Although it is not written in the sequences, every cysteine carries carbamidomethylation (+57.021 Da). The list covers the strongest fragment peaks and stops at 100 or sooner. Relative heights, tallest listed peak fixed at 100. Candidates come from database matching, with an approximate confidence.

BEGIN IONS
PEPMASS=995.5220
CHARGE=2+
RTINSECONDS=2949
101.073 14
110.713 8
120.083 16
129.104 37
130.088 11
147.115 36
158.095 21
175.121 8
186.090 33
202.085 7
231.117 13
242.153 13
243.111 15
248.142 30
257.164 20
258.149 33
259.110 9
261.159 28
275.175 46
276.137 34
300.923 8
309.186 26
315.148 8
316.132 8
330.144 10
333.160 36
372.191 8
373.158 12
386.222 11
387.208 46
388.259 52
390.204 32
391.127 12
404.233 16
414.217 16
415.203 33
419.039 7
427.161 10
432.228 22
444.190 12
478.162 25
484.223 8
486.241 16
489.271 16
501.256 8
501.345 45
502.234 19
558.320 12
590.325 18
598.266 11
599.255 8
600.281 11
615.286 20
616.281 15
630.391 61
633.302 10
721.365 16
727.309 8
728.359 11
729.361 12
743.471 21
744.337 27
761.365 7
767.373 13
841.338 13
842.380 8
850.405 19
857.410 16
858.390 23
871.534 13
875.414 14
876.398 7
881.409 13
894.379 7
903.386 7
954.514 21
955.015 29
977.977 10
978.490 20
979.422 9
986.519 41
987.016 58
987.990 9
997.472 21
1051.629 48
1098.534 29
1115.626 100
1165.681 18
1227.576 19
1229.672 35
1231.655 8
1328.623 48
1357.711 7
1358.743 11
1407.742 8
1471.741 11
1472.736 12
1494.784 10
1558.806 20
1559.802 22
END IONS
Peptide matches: {"QFGVSNQNPM(ox)QIELLQK": 0.99}
Formula: C86H140N24O28S
Explained intensity: 60%
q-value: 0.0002
Protein match: Aldo/keto reductase (RAK27_00515, A0AAW9JP74)
Residues: 143-159
Explained peaks: a1 at 101.073, Imm-F at 120.083, y1-H2O at 129.104, y1-NH3 at 130.088, y1 at 147.115, SN internal at 202.085, QI internal at 242.153, NQ internal at 243.111, a2 at 248.142, y2-H2O at 257.164, y2-NH3 at 258.149, b2-NH3 at 259.110, y2 at 275.175, b2 at 276.137, b3-H2O at 315.148, b3-NH3 at 316.132, SNQ internal at 330.144, b3 at 333.160, PM(ox)Q internal at 373.158, y3 at 388.259, a4 at 404.233, b4-H2O at 414.217, b4-NH3 at 415.203, b4 at 432.228, SNQN internal at 444.190, PM(ox)QI internal at 486.241, b5-H2O at 501.256, y4 at 501.345, b5-NH3 at 502.234, y9^2+ at 558.320, PM(ox)QIE internal at 615.286, b6-NH3 at 616.281, y5 at 630.391, b6 at 633.302, y6 at 743.471, b7-NH3 at 744.337, b7 at 761.365, b8-H2O at 857.410, b8-NH3 at 858.390, y7 at 871.534, b8 at 875.414, p-H2O^2+ at 986.519, p-NH3^2+ at 987.016, y9-CH4SO at 1051.629, y9 at 1115.626, y10 at 1229.672, y13 at 1558.806, y13 M+1 at 1559.802

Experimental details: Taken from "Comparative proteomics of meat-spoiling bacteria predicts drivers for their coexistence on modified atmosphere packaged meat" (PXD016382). Recorded for this sample: material: bacterial cells; medium: meat simulation medium; time: exponential growth phase. Digestion: trypsin. These are HCD spectra acquired on Q Exactive HF-X.